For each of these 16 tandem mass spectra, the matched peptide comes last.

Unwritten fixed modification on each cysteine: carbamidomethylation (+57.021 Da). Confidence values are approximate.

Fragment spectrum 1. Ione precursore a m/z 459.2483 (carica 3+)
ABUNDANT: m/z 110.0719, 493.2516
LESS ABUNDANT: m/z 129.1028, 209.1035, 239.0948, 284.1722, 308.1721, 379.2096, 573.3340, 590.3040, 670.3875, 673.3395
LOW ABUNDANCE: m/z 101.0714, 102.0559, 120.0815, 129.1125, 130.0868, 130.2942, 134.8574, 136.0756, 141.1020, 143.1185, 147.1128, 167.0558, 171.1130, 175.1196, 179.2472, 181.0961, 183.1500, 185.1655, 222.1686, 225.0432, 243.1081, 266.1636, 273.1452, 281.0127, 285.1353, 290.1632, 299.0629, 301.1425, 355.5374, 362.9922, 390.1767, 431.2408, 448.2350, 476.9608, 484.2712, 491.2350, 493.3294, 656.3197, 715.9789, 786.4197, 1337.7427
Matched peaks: 101.0714 Imm-Q; 110.0719 Imm-H; 120.0815 Imm-F; 129.1028 y1-H2O; 130.0868 y1-NH3; 143.1185 int AV-CO; 147.1128 y1; 171.1130 int AV; 209.1035 b2; 243.1081 int NQ; 266.1636 y2-H2O; 284.1722 y2; 285.1353 int FH; 290.1632 b3-H2O; 308.1721 b3; 379.2096 b4; 390.1767 int NQF; 431.2408 y3; 493.2516 b5; 590.3040 b6; 656.3197 y5-NH3; 673.3395 y5; 786.4197 y6
Proposed peptide: HAVANPLNQFHK
Certainty: fairly high, 90%
Other possibilities: -
Formula: C62H94N20O16

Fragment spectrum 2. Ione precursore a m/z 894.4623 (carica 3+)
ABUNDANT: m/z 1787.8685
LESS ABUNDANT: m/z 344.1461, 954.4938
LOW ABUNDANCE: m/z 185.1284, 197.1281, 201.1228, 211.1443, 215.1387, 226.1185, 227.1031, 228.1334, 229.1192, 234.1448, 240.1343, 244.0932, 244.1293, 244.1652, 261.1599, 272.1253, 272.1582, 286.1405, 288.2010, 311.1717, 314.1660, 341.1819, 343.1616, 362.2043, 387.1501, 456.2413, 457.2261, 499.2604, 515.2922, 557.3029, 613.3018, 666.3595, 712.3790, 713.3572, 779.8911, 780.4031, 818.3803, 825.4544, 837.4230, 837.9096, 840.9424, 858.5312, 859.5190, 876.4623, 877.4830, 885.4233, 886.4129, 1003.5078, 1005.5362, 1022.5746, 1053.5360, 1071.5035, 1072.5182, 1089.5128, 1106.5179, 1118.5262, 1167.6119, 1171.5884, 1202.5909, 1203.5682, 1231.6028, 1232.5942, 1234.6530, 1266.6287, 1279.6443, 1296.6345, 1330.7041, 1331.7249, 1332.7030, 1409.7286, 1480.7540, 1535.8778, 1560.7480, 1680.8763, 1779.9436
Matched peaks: 185.1284 b2; 272.1582 int SLA; 343.1616 int VDQ; 362.2043 y3; 456.2413 int LENV; 499.2604 y4; 613.3018 y5; 712.3790 y6; 825.4544 y7; 840.9424 y15++; 954.4938 y8; 1071.5035 b11-NH3; 1167.6119 y10; 1296.6345 y11; 1409.7286 y12; 1480.7540 y13; 1680.8763 y15; 1779.9436 y16
Proposed peptide: ALNGVDQGFVSLALENVEIVNHNTK
Certainty: fairly high, 90%
Other possibilities: -
Formula: C117H189N33O39
Source protein: NADH-cytochrome b5 reductase (BJF96_g4356, A0A2J8C656)

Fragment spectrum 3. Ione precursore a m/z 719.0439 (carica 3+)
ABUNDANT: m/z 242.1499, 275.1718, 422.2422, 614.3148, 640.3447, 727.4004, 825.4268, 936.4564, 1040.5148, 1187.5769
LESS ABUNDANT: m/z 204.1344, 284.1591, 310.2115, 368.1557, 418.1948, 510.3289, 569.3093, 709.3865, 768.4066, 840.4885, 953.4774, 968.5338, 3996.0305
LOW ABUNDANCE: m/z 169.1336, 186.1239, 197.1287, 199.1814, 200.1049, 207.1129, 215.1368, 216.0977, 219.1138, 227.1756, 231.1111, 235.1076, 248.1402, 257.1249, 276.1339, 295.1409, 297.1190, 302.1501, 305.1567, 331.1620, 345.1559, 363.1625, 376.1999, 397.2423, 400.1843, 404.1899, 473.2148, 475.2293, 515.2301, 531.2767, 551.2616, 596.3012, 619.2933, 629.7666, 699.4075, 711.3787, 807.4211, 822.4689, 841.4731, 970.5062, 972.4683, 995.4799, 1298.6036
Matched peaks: 169.1336 int PV-CO; 186.1239 y2-H2O; 197.1287 int PV; 199.1814 int IL-CO; 200.1049 int GAA; 204.1344 y2; 207.1129 int FS-CO; 216.0977 int SQ; 219.1138 int AF; 227.1756 int IL; 235.1076 int FS; 242.1499 int LQ; 248.1402 int QF-CO; 257.1249 int GGAA; 275.1718 y3; 276.1339 int QF; 284.1591 int SPV; 310.2115 int PVI; 331.1620 b3; 397.2423 int SPVI; 400.1843 b4-H2O; 418.1948 b4; 422.2422 y4; 569.3093 y5; 596.3012 b6-H2O; 614.3148 b6; 640.3447 y6; 699.4075 a7; 709.3865 b7-H2O; 711.3787 y7; 727.4004 b7; 768.4066 y8; 822.4689 b8-H2O; 825.4268 y9; 840.4885 b8; 936.4564 y10-NH3; 953.4774 y10; 968.5338 b9; 1040.5148 y11; 1187.5769 y12; 1298.6036 y13-NH3
Proposed peptide: DSKSPVILQFSQGGAAFFAGK
Certainty: high, 99%
Other possibilities: -
Formula: C99H151N25O29
Source protein: Fructose-bisphosphate aldolase (BJF96_g46, A0A2J8D910)

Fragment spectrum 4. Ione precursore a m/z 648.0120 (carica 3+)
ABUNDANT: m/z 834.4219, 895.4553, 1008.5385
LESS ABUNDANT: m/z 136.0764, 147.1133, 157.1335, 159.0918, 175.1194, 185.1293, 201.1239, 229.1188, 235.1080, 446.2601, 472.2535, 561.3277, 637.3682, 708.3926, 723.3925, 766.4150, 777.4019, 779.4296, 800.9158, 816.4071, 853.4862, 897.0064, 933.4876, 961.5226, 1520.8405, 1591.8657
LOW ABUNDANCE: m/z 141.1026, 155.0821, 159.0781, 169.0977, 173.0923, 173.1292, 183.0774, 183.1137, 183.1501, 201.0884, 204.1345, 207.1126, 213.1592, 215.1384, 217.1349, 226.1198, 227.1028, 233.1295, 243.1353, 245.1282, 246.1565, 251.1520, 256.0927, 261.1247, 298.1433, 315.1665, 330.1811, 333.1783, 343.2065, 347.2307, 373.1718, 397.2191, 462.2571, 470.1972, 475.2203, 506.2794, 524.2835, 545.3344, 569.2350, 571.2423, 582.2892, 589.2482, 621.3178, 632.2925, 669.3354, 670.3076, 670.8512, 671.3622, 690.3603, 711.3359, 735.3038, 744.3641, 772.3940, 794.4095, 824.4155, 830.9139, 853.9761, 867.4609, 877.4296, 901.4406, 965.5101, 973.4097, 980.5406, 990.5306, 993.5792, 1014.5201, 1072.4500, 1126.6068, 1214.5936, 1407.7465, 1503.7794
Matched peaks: 136.0764 Imm-Y; 175.1194 y1; 201.1239 a2; 229.1188 b2; 621.3178 y10++; 670.8512 y11++; 800.9158 y13++; 816.4071 b7; 1126.6068 y9; 1503.7794 y12
Proposed peptide: LDLPYVDLVYAHRPDR
Certainty: fairly high, 90%
Other possibilities: -
Formula: C89H136N24O25
Apparently also in the isolation window: ALTTHLEELVGSEVDTVK, 3+, precursor 647.68. Ions: 147.1133 y1; 185.1293 b2; 347.2307 y3; 462.2571 y4; 524.2835 b5; 637.3682 b6; 777.4019 y7; 834.4219 y8; 895.4553 b8; 933.4876 y9; 1008.5385 b9

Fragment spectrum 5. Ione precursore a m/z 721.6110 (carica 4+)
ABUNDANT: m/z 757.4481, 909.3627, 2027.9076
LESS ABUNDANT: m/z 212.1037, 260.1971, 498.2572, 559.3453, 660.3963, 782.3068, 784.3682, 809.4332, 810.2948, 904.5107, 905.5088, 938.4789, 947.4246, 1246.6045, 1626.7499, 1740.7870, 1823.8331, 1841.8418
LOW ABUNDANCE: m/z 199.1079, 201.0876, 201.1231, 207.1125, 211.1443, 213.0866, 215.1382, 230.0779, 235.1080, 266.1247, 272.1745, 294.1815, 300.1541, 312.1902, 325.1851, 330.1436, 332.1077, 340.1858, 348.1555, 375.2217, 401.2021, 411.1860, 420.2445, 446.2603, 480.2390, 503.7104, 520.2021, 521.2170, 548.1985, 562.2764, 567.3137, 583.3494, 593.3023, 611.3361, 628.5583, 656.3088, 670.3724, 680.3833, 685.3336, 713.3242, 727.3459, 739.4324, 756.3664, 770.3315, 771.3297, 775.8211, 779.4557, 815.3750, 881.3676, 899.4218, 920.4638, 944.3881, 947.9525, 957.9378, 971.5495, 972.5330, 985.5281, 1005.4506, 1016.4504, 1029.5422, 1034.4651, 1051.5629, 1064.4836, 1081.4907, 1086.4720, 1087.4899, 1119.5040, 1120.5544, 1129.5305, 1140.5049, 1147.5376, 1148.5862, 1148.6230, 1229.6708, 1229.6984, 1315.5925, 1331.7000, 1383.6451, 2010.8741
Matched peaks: 199.1079 int PT; 201.0876 b2; 201.1231 int SL; 207.1125 int SF-CO; 215.1382 int TL; 230.0779 int DN; 235.1080 int SF; 260.1971 y2; 266.1247 int HQ; 294.1815 int PTL-H2O; 300.1541 int LAD; 312.1902 int PTL; 330.1436 b3-H2O; 348.1555 b3; 375.2217 y3; 401.2021 int TLAD; 420.2445 y8-NH3++; 446.2603 y4; 498.2572 int PTLAD; 559.3453 y5; 611.3361 int PTLADL; 660.3963 y6; 685.3336 a6; 713.3242 b6; 739.4324 y7-H2O; 756.3664 b13++; 757.4481 y7; 784.3682 b7; 947.4246 b8; 947.9525 b17-H2O++; 971.5495 y9; 1005.4506 b18-H2O++; 1016.4504 b9-H2O; 1034.4651 b9; 1129.5305 b10-H2O; 1147.5376 b10; 1246.6045 b11; 1626.7499 b14; 1740.7870 b15; 1823.8331 b16-H2O; 1841.8418 b16; 2010.8741 b18-NH3; 2027.9076 b18
Proposed peptide: [+42.0106]-ASFLDHAYSLVHQDNTADVPTLADLK
Certainty: high, 99%
Other possibilities: -
Formula: C128H195N33O43

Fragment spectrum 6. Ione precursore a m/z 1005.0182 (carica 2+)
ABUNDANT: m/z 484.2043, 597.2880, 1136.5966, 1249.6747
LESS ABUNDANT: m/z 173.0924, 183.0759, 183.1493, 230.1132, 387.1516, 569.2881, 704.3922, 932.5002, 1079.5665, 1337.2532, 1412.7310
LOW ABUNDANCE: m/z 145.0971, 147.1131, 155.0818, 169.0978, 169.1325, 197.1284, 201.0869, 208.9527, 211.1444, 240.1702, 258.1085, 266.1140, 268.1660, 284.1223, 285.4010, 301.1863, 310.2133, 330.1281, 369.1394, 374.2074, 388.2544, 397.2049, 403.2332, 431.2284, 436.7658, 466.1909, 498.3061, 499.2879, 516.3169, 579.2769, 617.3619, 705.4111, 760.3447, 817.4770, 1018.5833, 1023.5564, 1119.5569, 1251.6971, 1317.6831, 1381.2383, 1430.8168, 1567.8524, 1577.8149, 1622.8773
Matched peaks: 147.1131 y1; 155.0818 int GP; 173.0924 a2; 183.0759 b2-H2O; 183.1493 int PL-CO; 201.0869 b2; 211.1444 int PL; 230.1132 int TQ; 258.1085 int AEG; 266.1140 int EGP-H2O; 268.1660 int GPL; 284.1223 int EGP; 330.1281 b3; 369.1394 b4-H2O; 374.2074 int PLY; 387.1516 b4; 388.2544 y3; 397.2049 int EGPL; 431.2284 int GPLY; 466.1909 b5-H2O; 484.2043 b5; 498.3061 y4-H2O; 499.2879 y4-NH3; 516.3169 y4; 569.2881 a6; 579.2769 b6-H2O; 597.2880 b6; 617.3619 y5; 704.3922 y6; 760.3447 b7; 817.4770 y7; 932.5002 y8; 1079.5665 y9; 1119.5569 y10-NH3; 1136.5966 y10; 1249.6747 y11; 1412.7310 y12; 1622.8773 y14
Proposed peptide: [+42.0106]-SAEGPLYLGFDLSTQQLK
Certainty: high, 99%
Other possibilities: -
Formula: C91H141N21O30

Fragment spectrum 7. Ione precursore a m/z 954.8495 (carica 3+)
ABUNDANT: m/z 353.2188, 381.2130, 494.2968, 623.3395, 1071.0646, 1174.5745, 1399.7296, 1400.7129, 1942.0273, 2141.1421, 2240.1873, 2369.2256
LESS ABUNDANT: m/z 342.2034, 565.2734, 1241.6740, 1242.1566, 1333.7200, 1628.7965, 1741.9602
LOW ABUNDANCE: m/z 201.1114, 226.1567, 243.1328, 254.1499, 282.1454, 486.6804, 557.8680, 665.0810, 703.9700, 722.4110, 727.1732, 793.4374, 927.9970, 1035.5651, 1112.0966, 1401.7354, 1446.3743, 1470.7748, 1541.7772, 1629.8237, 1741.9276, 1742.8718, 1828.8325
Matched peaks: 226.1567 int PK; 243.1328 int LE; 254.1499 a3; 282.1454 b3; 342.2034 int VLE; 353.2188 a4; 381.2130 b4; 494.2968 b5; 565.2734 y4; 623.3395 b6; 722.4110 b7; 793.4374 b8; 927.9970 y18++; 1035.5651 y20++; 1071.0646 y21++; 1112.0966 y22-NH3++; 1174.5745 y11; 1241.6740 y24++; 1399.7296 y13; 1470.7748 y14; 1541.7772 y15; 1741.9276 y17; 1942.0273 y19; 2141.1421 y21; 2240.1873 y22; 2369.2256 y23
Proposed peptide: [-17.0265]-QAVVLEVAQSILSAAPKPGAVVADEFNR
Certainty: high, 99%
Other possibilities: -
Formula: C128H208N34O40

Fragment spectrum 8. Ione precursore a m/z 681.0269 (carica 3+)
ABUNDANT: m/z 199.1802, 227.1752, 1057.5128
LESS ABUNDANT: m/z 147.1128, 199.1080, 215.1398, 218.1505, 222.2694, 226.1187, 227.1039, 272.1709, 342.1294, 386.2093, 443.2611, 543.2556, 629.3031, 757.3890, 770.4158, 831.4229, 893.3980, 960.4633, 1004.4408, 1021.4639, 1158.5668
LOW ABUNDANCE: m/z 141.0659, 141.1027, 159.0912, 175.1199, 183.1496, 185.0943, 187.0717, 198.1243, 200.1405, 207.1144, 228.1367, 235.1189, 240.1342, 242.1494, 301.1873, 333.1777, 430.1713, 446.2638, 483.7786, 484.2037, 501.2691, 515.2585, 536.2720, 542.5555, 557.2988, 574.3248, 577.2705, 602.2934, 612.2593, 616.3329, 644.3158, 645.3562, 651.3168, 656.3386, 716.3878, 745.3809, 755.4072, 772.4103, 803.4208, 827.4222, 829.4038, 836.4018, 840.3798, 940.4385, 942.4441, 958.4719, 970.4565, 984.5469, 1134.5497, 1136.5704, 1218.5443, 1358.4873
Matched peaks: 147.1128 y1; 200.1405 y2-H2O; 218.1505 y2; 333.1777 y3; 342.1294 int PED; 430.1713 int YEH; 446.2638 y4; 483.7786 b8-H2O++; 484.2037 int PEDAA; 543.2556 int IYEH; 557.2988 y5-NH3; 574.3248 y5; 612.2593 int PEDAAQ; 616.3329 b5-NH3; 645.3562 y6; 716.3878 y7; 770.4158 b6; 831.4229 y8; 942.4441 y9-H2O; 960.4633 y9; 984.5469 b8; 1057.5128 y10; 1158.5668 y11
Proposed peptide: KVIYEHLTPEDAAQLDAK
Certainty: high, 99%
Other possibilities: -
Formula: C91H145N23O30
Source protein: Semialdehyde dehydrogenase NAD-binding domain-containing protein (BJF96_g8554, A0A2J8DS26)

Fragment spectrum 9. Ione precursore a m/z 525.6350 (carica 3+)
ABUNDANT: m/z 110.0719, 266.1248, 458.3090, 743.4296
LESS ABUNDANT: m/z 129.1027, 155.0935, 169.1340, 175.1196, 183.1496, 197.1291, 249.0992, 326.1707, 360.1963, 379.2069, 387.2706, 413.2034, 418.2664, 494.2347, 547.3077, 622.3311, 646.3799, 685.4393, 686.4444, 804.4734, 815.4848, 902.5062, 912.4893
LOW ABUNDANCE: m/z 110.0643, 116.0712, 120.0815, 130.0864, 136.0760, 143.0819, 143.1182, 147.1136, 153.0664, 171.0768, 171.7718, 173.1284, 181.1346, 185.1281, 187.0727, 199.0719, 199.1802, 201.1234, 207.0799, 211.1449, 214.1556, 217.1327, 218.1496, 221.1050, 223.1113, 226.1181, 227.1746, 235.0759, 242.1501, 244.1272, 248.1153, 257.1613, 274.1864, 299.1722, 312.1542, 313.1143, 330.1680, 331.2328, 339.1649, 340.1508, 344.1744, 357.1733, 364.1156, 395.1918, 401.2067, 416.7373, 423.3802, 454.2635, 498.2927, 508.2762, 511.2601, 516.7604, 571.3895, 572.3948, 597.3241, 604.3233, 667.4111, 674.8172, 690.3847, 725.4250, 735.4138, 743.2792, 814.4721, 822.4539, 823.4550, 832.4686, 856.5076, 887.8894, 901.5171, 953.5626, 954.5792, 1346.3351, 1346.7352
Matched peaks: 110.0719 Imm-H; 129.1027 y1-H2O; 130.0864 y1-NH3; 147.1136 y1; 169.1340 int PV-CO; 183.1496 int PI-CO; 185.1281 int LA; 197.1291 int PV; 201.1234 y2-NH3; 211.1449 int PI; 214.1556 int QI-CO; 218.1496 y2; 242.1501 int QI; 244.1272 int DK; 248.1153 b2-H2O; 249.0992 b2-NH3; 266.1248 b2; 312.1542 int ESL-H2O; 326.1707 int PVE; 330.1680 int ESL; 331.2328 y3; 360.1963 b6++; 379.2069 b3; 413.2034 int PVES; 416.7373 b7++; 418.2664 y4; 454.2635 int IDKP; 494.2347 b4; 547.3077 y5; 597.3241 int PVESLA; 604.3233 b5-H2O; 622.3311 b5; 646.3799 y6; 725.4250 y7-H2O; 743.4296 y7; 804.4734 a7; 832.4686 b7; 856.5076 y8; 912.4893 b8-NH3; 953.5626 y9
Proposed peptide: HQIDKPIPVESLAK
Certainty: high, 99%
Other possibilities: -
Formula: C71H119N19O21
Source protein: Uncharacterized protein (BJF96_g3328, A0A2J8DXA2)

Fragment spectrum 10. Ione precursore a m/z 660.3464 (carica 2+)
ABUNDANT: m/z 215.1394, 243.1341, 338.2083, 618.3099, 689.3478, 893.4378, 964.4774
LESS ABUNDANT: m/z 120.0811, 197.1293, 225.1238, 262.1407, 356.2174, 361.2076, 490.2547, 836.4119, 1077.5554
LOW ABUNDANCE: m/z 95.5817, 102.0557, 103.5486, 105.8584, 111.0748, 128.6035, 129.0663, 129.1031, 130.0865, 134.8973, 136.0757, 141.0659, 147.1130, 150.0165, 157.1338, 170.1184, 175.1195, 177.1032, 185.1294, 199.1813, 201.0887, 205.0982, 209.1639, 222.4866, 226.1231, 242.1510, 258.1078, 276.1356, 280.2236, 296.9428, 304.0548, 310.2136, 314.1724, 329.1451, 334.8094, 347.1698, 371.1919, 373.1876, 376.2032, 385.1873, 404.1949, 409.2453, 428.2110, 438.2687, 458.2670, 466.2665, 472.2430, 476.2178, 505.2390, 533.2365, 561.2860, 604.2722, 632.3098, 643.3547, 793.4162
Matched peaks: 102.0557 a1; 120.0811 Imm-F; 129.0663 int AG; 129.1031 y1-H2O; 130.0865 y1-NH3; 147.1130 y1; 157.1338 int LA-CO; 177.1032 int GF-CO; 185.1294 int LA; 201.0887 int AE; 205.0982 int GF; 215.1394 a2; 225.1238 b2-H2O; 242.1510 int LAG; 243.1341 b2; 258.1078 int GAE; 262.1407 y2; 276.1356 int AGF; 329.1451 int AGAE; 338.2083 b3-H2O; 347.1698 int AGFA; 356.2174 b3; 361.2076 y3; 409.2453 b4-H2O; 466.2665 b5-H2O; 472.2430 y4-H2O; 490.2547 y4; 561.2860 y5; 618.3099 y6; 689.3478 y7; 836.4119 y8; 893.4378 y9; 964.4774 y10; 1077.5554 y11
Proposed peptide: ELLAGFAGAEVDK
Certainty: high, 99%
Other possibilities: -
Formula: C59H94N14O20
Source protein: CipC protein (BJF96_g9364, A0AA44W9M4)

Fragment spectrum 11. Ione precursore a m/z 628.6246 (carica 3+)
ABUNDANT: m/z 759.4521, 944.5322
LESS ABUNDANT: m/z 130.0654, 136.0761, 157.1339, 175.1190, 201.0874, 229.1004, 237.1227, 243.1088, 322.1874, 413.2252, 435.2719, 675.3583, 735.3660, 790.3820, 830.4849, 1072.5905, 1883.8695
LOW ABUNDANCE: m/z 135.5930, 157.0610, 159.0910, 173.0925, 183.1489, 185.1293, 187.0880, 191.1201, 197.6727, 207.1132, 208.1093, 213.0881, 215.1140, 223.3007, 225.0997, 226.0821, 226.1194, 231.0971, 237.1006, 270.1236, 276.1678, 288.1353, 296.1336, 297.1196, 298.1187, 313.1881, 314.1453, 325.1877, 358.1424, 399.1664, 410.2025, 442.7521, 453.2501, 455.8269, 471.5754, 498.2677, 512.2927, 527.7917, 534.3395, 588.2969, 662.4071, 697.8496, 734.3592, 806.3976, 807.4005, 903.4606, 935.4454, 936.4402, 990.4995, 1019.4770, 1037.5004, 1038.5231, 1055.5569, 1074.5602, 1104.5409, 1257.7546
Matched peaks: 136.0761 Imm-Y; 159.0910 Imm-W; 175.1190 y1; 207.1132 y3++; 276.1678 y2; 288.1353 a2; 298.1187 b2-H2O; 399.1664 b3-H2O; 413.2252 y3; 512.2927 y4; 675.3583 y5; 790.3820 y6; 903.4606 y7; 990.4995 y8; 1104.5409 y9
Proposed peptide: EWTYAENSIDYVHTR
Certainty: high, 98%
Other possibilities: -
Formula: C84H118N22O28

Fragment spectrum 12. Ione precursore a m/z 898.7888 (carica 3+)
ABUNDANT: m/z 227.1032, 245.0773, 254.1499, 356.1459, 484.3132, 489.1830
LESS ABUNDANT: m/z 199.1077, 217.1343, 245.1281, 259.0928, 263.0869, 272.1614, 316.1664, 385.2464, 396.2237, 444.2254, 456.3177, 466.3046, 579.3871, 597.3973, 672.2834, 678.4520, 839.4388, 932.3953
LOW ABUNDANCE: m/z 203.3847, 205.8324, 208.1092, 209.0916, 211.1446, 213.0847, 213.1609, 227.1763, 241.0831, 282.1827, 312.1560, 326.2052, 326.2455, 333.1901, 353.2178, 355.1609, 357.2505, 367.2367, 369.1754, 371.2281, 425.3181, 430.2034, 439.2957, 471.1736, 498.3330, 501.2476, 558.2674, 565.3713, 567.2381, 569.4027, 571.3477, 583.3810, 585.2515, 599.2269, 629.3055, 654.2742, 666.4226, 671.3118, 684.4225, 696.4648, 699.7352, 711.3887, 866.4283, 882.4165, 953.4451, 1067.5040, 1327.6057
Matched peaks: 199.1077 int EP-CO; 209.0916 int EP-H2O; 211.1446 int PI; 213.1609 int LV; 217.1343 int PF-CO; 227.1032 int EP; 227.1763 int LL; 241.0831 int EE-H2O; 245.0773 y2-H2O; 245.1281 int PF; 254.1499 b3-H2O; 259.0928 int EE; 263.0869 y2; 272.1614 b3; 282.1827 int PIA; 312.1560 int PVD; 316.1664 int PFA; 326.2455 int LLV; 355.1609 int QPE; 356.1459 int PEE; 357.2505 a4; 367.2367 b4-H2O; 369.1754 int PVDG; 385.2464 b4; 396.2237 int PIAN; 444.2254 int PFAQ; 456.3177 a5; 466.3046 b5-H2O; 471.1736 y4-H2O; 484.3132 b5; 489.1830 y4; 569.4027 a6; 579.3871 b6-H2O; 585.2515 int PVDGSE; 597.3973 b6; 599.2269 y5-H2O; 678.4520 b7-H2O; 696.4648 b7; 932.3953 y8; 1327.6057 y12
Proposed peptide: GTLLVLVSPVDGSEPIANPFAQPEED
Certainty: fairly high, 90%
Other possibilities: -
Formula: C120H188N28O42
Source protein: Sm domain-containing protein (BJF96_g10157, A0A2J8CNW5)

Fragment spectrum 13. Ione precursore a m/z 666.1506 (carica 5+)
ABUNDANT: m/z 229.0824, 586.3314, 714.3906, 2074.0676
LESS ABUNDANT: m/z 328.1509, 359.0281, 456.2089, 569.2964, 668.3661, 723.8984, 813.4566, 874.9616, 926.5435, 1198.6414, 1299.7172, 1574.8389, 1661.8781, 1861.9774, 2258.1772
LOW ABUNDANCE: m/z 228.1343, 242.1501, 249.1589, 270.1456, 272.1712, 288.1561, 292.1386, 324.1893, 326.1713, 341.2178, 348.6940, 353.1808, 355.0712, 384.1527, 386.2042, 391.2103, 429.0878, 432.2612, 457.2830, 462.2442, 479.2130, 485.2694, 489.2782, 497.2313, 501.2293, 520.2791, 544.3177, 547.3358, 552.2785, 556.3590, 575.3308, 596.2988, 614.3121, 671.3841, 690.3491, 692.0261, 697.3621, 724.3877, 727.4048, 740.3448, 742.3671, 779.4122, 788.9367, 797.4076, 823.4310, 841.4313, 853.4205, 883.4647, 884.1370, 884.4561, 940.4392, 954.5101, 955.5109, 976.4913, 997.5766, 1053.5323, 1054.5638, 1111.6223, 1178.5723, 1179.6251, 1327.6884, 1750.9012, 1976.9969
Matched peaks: 270.1456 b3-H2O; 272.1712 y2; 288.1561 b3; 292.1386 int PGH; 326.1713 int LPD; 391.2103 int PGHV; 457.2830 y4; 462.2442 int PGHVA; 479.2130 int SLYD; 520.2791 y9++; 556.3590 y5; 575.3308 int PGHVAL; 671.3841 y6; 692.0261 y18+++; 723.8984 y12++; 779.4122 y13-NH3++; 874.9616 y15++; 883.4647 y8; 976.4913 b27+++; 1299.7172 y11; 1574.8389 y13; 1661.8781 y14; 1861.9774 y16; 1976.9969 y17; 2074.0676 y18; 2258.1772 y20
Proposed peptide: SLSLYDPGHVALPDLSSQFFLRPDDVGKPR
Certainty: high, 99%
Other possibilities: -
Formula: C151H232N40O45

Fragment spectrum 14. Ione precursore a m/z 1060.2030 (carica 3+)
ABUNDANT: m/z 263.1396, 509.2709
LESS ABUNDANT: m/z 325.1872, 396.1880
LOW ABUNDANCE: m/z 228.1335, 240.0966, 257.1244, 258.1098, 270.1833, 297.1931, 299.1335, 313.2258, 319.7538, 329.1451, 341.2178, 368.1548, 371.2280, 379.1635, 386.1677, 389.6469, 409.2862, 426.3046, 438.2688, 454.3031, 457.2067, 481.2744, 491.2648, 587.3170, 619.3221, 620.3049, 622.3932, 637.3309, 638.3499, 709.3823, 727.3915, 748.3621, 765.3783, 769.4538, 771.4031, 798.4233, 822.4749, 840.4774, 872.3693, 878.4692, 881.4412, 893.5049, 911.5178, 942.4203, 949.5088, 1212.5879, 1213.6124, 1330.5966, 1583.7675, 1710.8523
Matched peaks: 228.1335 int NI; 240.0966 int QE-H2O; 257.1244 int QQ; 258.1098 int QE; 263.1396 y2; 270.1833 b3; 299.1335 int SPN; 313.2258 a4; 325.1872 int PNI; 329.1451 int QEA; 341.2178 b4; 368.1548 int QEQ-H2O; 371.2280 int VAIS; 386.1677 int QEQ; 396.1880 int PSPN; 426.3046 a5; 454.3031 b5; 457.2067 int QQEA; 509.2709 int PSPNI; 587.3170 y5; 622.3932 b7-H2O; 769.4538 b8; 771.4031 y7; 822.4749 b9-H2O; 840.4774 b9; 881.4412 y8-H2O; 893.5049 b10-H2O; 911.5178 b10; 1212.5879 b13; 1710.8523 b17
Proposed peptide: IGVAISVEAAGEDLQEQQEALGAQPSPNIPF
Certainty: fairly high, 90%
Other possibilities: -
Formula: C139H220N36O49
Source protein: Translocase of outer membrane 40 kDa subunit (BJF96_g6014, A0A2J8DV97)

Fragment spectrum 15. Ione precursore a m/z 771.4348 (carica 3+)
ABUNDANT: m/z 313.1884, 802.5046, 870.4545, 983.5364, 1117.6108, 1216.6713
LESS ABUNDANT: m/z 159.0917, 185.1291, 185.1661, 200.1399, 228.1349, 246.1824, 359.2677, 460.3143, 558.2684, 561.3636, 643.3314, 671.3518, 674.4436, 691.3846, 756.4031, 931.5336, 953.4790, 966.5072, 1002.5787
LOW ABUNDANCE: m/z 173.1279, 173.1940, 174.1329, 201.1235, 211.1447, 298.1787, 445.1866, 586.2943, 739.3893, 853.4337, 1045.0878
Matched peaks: 185.1291 b2; 200.1399 int LN-CO; 228.1349 int LN; 246.1824 y2; 313.1884 b3; 359.2677 y3; 445.1866 int CGLN; 460.3143 y4; 561.3636 y5; 586.2943 b5; 643.3314 b6; 674.4436 y6; 739.3893 b7-NH3; 756.4031 b7; 802.5046 y7; 853.4337 b8-NH3; 870.4545 b8; 931.5336 y8; 966.5072 b9-NH3; 983.5364 b9; 1002.5787 y9; 1117.6108 y10; 1216.6713 y11
Proposed peptide: LAQICGLNLIVDAEQLTTLVK
Certainty: high, 99%
Other possibilities: -
Formula: C102H178N26O32S
Source protein: Clathrin heavy chain (BJF96_g10103, A0A2J8E1J3)

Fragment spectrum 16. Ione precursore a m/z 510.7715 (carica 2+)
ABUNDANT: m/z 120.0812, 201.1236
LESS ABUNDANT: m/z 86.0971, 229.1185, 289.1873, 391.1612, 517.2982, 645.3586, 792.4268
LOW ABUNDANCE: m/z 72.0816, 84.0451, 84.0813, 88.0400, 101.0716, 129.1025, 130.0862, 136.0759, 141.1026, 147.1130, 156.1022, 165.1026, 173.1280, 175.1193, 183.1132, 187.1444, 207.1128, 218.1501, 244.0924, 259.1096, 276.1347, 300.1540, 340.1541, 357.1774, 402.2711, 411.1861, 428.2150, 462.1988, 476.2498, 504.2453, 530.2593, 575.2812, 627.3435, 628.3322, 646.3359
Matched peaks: 84.0451 Imm-Q-NH3; 84.0813 Imm-K-NH3; 86.0971 Imm-L/I; 88.0400 a1; 101.0716 Imm-Q; 120.0812 Imm-F; 129.1025 y1-H2O; 130.0862 y1-NH3; 147.1130 y1; 201.1236 a2; 218.1501 y2; 229.1185 b2; 244.0924 int QD; 276.1347 int FQ; 289.1873 y3; 300.1540 int DIA; 357.1774 int QDI; 391.1612 int FQD; 402.2711 y4; 428.2150 int QDIA; 476.2498 a4; 504.2453 b4; 517.2982 y5; 627.3435 y6-H2O; 628.3322 y6-NH3; 645.3586 y6; 792.4268 y7
Proposed peptide: DIFQDIAAK
Certainty: high, 99%
Other possibilities: -
Formula: C46H73N11O15

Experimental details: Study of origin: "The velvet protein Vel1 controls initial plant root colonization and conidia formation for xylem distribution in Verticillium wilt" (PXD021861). Sample origin: Verticillium dahliae JR2. Proteolysis: trypsin. Mass spectrometer used: Q Exactive HF. Fragment peaks have been charge-reduced to 1+ wherever their charge could be determined.